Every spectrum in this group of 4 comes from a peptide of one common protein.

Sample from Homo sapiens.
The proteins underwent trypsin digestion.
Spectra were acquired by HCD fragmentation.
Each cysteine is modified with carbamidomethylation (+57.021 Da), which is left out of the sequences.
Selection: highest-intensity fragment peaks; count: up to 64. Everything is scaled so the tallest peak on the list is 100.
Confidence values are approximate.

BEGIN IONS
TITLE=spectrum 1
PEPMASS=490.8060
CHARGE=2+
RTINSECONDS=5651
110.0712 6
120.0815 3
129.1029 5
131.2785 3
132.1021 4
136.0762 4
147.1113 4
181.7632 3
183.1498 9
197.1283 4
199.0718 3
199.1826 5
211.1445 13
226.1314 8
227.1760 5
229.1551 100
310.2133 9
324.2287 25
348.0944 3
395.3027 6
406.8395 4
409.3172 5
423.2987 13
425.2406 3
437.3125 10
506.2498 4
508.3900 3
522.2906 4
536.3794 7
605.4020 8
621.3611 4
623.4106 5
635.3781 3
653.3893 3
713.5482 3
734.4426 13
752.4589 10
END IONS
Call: VPLLLSEPI - 99%
Peak labels: 132.1021 (y1), 197.1283 (b2), 199.1826 (int(LL-28)), 211.1445 (y2-18), 227.1760 (int(LL)), 229.1551 (y2), 310.2133 (b3), 324.2287 (int(PLL)), 395.3027 (a4), 423.2987 (b4), 437.3125 (int(PLLL)), 508.3900 (a5), 536.3794 (b5), 605.4020 (b6-18), 623.4106 (b6), 653.3893 (y6-18), 734.4426 (b7-18), 752.4589 (b7)

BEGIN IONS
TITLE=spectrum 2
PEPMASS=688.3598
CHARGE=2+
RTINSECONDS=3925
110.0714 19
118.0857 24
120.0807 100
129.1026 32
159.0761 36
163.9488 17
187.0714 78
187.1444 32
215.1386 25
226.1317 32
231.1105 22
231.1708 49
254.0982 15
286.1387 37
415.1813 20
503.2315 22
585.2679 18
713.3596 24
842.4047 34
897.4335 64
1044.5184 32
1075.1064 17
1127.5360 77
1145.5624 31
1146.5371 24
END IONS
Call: DAVEKPQEFTIV - 99%
Peak labels: 118.0857 (y1), 120.0807 (imm F), 159.0761 (a2), 187.0714 (b2), 187.1444 (int(TI-28)), 215.1386 (int(TI)), 231.1708 (y2), 286.1387 (b3), 415.1813 (b4), 897.4335 (b8), 1044.5184 (b9), 1127.5360 (b10-18), 1145.5624 (b10)

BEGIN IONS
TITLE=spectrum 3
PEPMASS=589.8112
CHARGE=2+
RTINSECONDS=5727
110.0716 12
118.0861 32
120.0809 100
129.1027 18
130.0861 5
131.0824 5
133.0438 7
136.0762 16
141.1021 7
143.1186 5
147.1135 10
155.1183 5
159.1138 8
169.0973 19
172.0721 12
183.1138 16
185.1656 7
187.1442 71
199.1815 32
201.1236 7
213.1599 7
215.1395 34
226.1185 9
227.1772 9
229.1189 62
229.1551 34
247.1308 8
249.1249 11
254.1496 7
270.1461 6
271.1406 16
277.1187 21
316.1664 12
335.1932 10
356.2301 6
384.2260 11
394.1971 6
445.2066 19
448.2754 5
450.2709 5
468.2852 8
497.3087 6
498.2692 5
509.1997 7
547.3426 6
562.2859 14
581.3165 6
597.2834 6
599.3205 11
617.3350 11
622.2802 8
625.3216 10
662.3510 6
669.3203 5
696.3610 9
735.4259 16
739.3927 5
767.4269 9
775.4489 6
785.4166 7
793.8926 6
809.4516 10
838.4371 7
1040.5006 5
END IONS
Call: TILGTMPAFEV - 99%
Peak labels: 118.0861 (y1), 120.0809 (imm F), 141.1021 (int(PA-28)), 169.0973 (int(PA)), 187.1442 (a2), 199.1815 (int(IL-28)), 215.1395 (b2), 227.1772 (int(IL)), 229.1189 (y2-18), 247.1308 (y2), 249.1249 (int(FE-28)), 277.1187 (int(FE)), 316.1664 (int(PAF)), 394.1971 (y3), 445.2066 (int(PAFE)), 468.2852 (b5-18), 562.2859 (y5), 599.3205 (b6-18), 617.3350 (b6), 785.4166 (b8)

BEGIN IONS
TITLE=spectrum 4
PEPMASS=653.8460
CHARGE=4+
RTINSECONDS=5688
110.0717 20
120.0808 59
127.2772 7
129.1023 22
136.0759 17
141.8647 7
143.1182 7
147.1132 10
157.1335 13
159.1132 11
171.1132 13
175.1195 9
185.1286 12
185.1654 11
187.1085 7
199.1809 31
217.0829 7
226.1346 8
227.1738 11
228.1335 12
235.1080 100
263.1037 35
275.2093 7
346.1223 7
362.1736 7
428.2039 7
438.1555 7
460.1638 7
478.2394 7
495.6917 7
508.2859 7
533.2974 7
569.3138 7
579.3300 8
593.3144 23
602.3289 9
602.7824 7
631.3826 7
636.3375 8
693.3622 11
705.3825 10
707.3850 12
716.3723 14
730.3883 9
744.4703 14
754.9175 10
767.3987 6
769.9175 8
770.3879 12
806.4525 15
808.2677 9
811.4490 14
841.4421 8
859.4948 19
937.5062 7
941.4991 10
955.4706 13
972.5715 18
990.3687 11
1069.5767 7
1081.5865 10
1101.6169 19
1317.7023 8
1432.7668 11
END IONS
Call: N(deam)FVASHIANILNSEELDIQDLKK - 98%
Peak labels: 110.0717 (imm H), 120.0808 (imm F), 129.1023 (y1-18), 143.1182 (int(VA-28)), 147.1132 (y1), 157.1335 (int(IA-28)), 171.1132 (int(VA)), 185.1286 (int(IA)), 217.0829 (int(SE)), 228.1335 (int(NI)), 235.1080 (a2), 263.1037 (b2), 275.2093 (y2), 362.1736 (b3), 478.2394 (b9(2+)), 631.3826 (y5), 716.3723 (y12(2+)), 744.4703 (y6), 770.3879 (b7), 859.4948 (y7), 955.4706 (b9), 972.5715 (y8), 1081.5865 (y19-18(2+)), 1101.6169 (y9), 1317.7023 (y11)

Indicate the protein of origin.
Apolipoprotein B-100 (APOB, P04114).